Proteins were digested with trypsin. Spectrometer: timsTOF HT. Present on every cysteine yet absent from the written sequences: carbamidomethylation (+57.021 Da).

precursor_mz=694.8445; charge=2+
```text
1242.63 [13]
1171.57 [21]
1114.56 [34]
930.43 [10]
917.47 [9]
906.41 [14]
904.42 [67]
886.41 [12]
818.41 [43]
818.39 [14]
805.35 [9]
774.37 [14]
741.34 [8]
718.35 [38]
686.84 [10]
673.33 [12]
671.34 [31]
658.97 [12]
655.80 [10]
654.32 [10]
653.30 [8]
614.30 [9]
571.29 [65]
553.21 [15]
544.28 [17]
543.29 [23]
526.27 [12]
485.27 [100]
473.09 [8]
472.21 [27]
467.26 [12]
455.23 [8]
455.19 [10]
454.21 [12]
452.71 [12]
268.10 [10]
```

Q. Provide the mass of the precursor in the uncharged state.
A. Applying (m/z − 1.00728) × 2 yields 1387.674 Da.

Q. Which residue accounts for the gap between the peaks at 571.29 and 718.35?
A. The residue mass of phenylalanine (F) is 147.07, which matches the gap of 147.06.

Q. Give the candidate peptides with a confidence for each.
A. SGAAGQVFGEPIGAQ
Chance of being right: 99%

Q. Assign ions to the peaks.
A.
- 485.27: y5
- 671.34: y7
- 818.41: y8
- 917.47: y9
- 472.21: b6
- 571.29: b7
- 718.35: b8
- 904.42: b10
- 1114.56: b12
- 1171.57: b13
- 1242.63: b14
- 454.21: b6-H2O
- 455.19: b6-NH3
- 886.41: b10-H2O
- 543.29: a7

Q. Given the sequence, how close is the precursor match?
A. The mass error is +0.9 ppm, as the calculated m/z is 694.8439.

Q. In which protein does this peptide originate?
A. Internal (Core) protein (A0A6M4B765, Pseudomonas phage), residues 451 to 465.